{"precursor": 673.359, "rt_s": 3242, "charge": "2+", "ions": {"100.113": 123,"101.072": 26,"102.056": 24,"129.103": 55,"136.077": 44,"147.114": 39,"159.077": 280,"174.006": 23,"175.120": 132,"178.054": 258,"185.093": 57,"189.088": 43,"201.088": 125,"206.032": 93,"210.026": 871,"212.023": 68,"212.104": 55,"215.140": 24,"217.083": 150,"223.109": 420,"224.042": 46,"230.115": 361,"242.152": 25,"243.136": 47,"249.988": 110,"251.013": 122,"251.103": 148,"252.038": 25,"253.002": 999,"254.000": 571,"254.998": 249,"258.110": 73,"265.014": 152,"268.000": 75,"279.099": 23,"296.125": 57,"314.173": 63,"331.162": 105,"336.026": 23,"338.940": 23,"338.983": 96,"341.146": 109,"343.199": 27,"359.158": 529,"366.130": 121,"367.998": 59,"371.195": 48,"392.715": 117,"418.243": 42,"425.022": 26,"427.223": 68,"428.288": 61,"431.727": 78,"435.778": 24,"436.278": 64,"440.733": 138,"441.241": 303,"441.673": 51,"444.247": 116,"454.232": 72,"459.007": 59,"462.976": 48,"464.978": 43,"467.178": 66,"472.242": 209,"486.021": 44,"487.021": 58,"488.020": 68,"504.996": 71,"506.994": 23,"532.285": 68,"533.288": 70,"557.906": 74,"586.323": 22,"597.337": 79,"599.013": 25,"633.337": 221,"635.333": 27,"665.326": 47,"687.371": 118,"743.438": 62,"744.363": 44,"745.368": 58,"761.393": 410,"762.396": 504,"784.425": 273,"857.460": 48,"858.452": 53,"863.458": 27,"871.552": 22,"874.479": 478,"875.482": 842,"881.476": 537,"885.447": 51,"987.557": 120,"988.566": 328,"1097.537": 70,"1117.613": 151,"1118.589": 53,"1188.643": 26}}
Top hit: TGAEIIQTNSGVR - 0.99
Monoisotopic mass: 1344.6997 Da
Residues whose order the peaks leave open: T1-G2, S10-V12
Fragment matches:
ion	m/z
y1	175.120
y4	418.243
y5	532.285
y6	633.337
y7	761.393
y8	874.479
y9	987.557
b2	159.077
b3	230.115
b4	359.158
b5	472.242
y7-NH3	744.363
b3-H2O	212.104
b4-H2O	341.146
b5-H2O	454.232
a4	331.162
a5	444.247
internal GAE	258.110
internal AEI	314.173
internal IQT	343.199
internal GAEI	371.195
Q immonium	101.072
E immonium	102.056
Probable co-eluting peptide: SYDTPPPGGESLK, charge 2, m/z 674.32; its peaks: y1 147.114, b2 251.103, b3 366.130, b4 467.178, y7 687.371, y8 784.425, y9 881.476

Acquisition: Digestion: trypsin. Measurements were performed with Q Exactive as the instrument.